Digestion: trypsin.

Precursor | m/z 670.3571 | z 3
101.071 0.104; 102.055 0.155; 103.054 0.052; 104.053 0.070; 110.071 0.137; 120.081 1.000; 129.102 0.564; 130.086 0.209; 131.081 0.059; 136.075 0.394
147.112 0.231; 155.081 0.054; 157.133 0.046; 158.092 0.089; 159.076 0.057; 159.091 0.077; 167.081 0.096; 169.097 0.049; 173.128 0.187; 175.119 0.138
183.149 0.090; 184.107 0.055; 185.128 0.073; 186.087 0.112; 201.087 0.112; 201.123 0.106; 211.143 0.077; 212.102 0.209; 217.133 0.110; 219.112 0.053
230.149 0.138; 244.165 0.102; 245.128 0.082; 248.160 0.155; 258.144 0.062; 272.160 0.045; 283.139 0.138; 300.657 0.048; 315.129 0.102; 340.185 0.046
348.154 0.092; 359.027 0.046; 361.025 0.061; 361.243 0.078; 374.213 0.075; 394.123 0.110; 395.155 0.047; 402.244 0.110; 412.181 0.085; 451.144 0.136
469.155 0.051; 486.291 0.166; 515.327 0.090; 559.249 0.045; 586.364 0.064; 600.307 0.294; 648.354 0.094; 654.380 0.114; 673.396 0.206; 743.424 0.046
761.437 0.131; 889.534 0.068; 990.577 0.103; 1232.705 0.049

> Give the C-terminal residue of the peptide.
It is lysine (K).

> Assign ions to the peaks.
- 102.055: imm(E)
- 120.081: imm(F)
- 129.102: y1-H2O+
- 130.086: y1-NH3+
- 147.112: y1+
- 217.133: a2+
- 230.149: y2-H2O+
- 245.128: b2+
- 248.160: y2+
- 283.139: internal PNA
- 315.129: internal NAE
- 348.154: internal AEF
- 361.243: y3+
- 412.181: internal PNAE
- 559.249: b5+
- 648.354: y6+
- 743.424: y7-H2O+
- 761.437: y7+
- 889.534: y8+
- 990.577: y9+
- 1232.705: y11+

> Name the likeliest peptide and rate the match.
  FPNAEFAEITKLATDLTK [very high]